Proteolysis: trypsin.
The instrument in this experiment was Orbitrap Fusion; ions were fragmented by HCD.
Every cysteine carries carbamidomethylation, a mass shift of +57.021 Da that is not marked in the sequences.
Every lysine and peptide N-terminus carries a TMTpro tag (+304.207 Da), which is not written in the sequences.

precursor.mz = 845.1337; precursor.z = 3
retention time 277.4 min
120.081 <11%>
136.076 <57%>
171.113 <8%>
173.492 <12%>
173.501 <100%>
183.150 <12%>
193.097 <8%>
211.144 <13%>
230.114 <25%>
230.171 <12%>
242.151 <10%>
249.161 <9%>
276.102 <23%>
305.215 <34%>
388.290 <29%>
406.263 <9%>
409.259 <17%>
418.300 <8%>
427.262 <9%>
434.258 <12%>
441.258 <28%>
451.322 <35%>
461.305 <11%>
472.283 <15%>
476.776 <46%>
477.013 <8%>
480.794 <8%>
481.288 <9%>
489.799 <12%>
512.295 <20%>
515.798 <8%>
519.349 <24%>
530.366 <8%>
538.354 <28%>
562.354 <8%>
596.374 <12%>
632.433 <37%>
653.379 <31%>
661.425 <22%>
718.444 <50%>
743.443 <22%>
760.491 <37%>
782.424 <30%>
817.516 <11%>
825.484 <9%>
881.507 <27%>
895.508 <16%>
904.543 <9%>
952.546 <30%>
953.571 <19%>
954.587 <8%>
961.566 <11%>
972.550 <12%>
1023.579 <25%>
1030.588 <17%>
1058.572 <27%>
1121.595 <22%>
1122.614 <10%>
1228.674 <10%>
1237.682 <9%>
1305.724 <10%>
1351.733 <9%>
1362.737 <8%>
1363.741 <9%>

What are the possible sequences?
TLLQGSGCLAGIYLEDSK - 99%

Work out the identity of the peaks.
136.076 [immonium Y]; 760.491 [b4]; 632.433 [b3]; 451.322 [y1]; 305.215 [cleaved tag]; 653.379 [y3]; 782.424 [y4]; 538.354 [y2]; 1058.572 [y6]; 519.349 [b2]; 1121.595 [b8]; 895.508 [y5]; 961.566 [b7]; 817.516 [b5]; 1228.674 [y8]; 1305.724 [b10]; 242.151 [LAG internal]; 1363.741 [b11 isotope]; 406.263 [b1]; 904.543 [b6]; 1362.737 [b11]

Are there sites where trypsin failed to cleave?
The peptide contains none.